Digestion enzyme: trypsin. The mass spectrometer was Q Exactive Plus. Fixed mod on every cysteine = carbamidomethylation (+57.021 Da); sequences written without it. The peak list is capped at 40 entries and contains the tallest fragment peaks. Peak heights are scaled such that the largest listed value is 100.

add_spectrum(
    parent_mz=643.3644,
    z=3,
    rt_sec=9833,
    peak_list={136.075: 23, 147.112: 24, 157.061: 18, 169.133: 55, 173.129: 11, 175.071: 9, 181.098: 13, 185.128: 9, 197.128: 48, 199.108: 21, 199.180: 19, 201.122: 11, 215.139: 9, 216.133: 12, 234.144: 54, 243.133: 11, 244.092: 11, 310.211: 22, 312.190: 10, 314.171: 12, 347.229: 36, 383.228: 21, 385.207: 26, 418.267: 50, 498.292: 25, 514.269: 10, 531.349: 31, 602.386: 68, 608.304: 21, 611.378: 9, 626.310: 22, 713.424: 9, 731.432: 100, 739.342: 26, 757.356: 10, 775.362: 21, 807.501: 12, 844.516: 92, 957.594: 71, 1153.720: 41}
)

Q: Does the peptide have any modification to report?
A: No, there is none to report.

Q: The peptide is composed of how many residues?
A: 19 residues long.

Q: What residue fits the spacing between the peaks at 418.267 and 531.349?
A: The gap amounts to 113.082; the matching residue is leucine or isoleucine (L/I) at residue mass 113.084.

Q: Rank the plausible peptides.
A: SSSPTIAMPVLLEALALSK (prob. 99%)

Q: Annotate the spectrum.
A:
y7	731.43
y8	844.52
y9	957.59
y6	602.39
int(PV-CO)	169.13
y2	234.14
y4	418.27
int(PV)	197.13
y11	1153.72
y3	347.23
y5	531.35
int(EALA)	385.21
y1	147.11
b7-H2O	626.31
int(PVL)	310.21
b8	775.36
int(PTIA)	383.23
int(PT)	199.11
b2-H2O	157.06
int(PT-H2O)	181.10
y2-H2O	216.13
int(LEA)	314.17
b3-H2O	244.09
int(LE)	243.13
y4-NH3 2+	201.12
int(PTIAM)	514.27
int(PTI)	312.19
b8-H2O	757.36
int(TI)	215.14
int(IA)	185.13
b2	175.07
y7-H2O	713.42

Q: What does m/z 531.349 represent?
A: Peak m/z 531.349 -> y5: the last 5 residues (LALSK), charge 1+.

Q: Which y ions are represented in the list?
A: y1, y2, y3, y4, y5, y6, y7, y8, y9 and y11.

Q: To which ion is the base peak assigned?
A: The signal at m/z 731.432 is annotated y7: the last 7 residues (EALALSK), charge 1+.